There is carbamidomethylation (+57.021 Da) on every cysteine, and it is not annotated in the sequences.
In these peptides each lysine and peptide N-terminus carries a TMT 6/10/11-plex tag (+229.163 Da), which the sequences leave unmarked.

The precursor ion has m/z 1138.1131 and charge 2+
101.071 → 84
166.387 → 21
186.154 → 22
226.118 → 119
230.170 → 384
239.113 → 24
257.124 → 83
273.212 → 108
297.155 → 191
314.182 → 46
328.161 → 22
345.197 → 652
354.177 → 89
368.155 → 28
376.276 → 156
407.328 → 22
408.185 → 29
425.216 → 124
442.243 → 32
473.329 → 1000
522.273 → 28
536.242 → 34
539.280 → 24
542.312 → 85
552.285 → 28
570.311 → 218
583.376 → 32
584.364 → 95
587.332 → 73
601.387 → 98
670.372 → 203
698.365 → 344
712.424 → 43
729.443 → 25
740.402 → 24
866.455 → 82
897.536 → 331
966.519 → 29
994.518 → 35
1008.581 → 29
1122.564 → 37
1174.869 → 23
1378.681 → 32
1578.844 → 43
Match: DPQQPAQQQQPAQQPK - 0.99
Modifications: only the fixed ones; Formula: C92[13C]8H161N27[15N]2O31; Calculated mass: 2274.2122 Da; Matched intensity: 89%; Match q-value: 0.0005; From protein: Cyclin-K (CCNK, O75909); Organism: Homo sapiens
Ion assignments: 101.071 -> imm(Q), 226.118 -> int PQ, 230.170 -> cleaved tag, 257.124 -> int QQ, 297.155 -> int QPA, 328.161 -> int AQQ, 345.197 -> b1, 354.177 -> int PQQ, 376.276 -> y1, 425.216 -> int QQPA, 442.243 -> b2, 473.329 -> y2, 542.312 -> a3, 570.311 -> b3, 583.376 -> y3-H2O, 584.364 -> y3-NH3, 601.387 -> y3, 670.372 -> a4, 698.365 -> b4, 712.424 -> y4-NH3, 729.443 -> y4, 866.455 -> b6, 897.536 -> y6, 966.519 -> a7, 994.518 -> b7, 1008.581 -> y7-NH3, 1122.564 -> b8, 1378.681 -> b10

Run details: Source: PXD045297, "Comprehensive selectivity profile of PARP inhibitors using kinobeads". Sample from Homo sapiens. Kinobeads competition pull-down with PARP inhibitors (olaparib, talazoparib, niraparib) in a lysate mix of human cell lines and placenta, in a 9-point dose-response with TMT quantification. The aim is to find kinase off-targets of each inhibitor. Sample conditions: material: lysate mix of HEK293, K-562, HepG2 cells and placenta; method: kinobeads pull-down, TMT labelled. Digestion enzyme: trypsin.